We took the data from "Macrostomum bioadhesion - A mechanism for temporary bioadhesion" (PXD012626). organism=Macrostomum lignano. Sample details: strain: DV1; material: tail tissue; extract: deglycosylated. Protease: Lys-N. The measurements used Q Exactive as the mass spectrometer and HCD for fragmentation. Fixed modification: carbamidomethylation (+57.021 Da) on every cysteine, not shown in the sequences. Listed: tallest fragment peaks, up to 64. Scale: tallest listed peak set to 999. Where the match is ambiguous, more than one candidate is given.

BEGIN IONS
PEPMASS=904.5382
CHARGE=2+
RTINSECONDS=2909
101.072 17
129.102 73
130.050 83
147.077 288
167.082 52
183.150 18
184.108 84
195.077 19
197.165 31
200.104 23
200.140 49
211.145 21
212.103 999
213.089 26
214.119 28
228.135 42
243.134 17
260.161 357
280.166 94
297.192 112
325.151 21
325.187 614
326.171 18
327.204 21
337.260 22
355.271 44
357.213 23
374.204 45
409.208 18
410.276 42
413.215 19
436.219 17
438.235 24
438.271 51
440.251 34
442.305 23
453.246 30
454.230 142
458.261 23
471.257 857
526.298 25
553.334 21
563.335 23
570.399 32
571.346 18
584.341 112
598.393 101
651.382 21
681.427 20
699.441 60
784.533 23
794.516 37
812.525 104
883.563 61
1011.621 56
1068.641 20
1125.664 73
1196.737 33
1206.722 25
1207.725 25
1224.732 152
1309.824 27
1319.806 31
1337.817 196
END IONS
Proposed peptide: KLLSGVTIAQGGVLPNIQ
Est. probability: 99%
Modifications: none
Elemental formula: C81H142N22O24
Theoretical neutral mass: 1807.0567 Da
Precursor error: +2.8 ppm
Share of listed intensity explained: 88%
Measured neutral mass: 1807.062 Da
Specificity: one end was not made by the enzyme
Residues whose order the peaks leave open: K1-L3, G5-V6
Peak assignments:
y1	147.077
y2	260.161
y3	374.204
y4	471.257
y5	584.341
b3	355.271
b4	442.305
b6	598.393
b7	699.441
b8	812.525
b9	883.563
b10	1011.621
b11	1068.641
b12	1125.664
b12^2	563.335
b13	1224.732
b14	1337.817
y1-NH3	130.050
y2-NH3	243.134
y4-H2O	453.246
y4-NH3	454.230
b3-H2O	337.260
b7-H2O	681.427
b8-H2O	794.516
b13-H2O	1206.722
b14-H2O	1319.806
a6	570.399
a8	784.533
a13	1196.737
a14	1309.824
int(LP-CO)	183.150
int(PN-CO)	184.108
int(AQ)	200.104
int(NI-CO)	200.140
int(LP)	211.145
int(PN)	212.103
int(GGV)	214.119
int(NI)	228.135
int(LPN)	325.187
int(GGVL)	327.204
int(LSGV)	357.213
int(LPNI)	438.271
imm(Q)	101.072
b13-H2O M+1	1207.725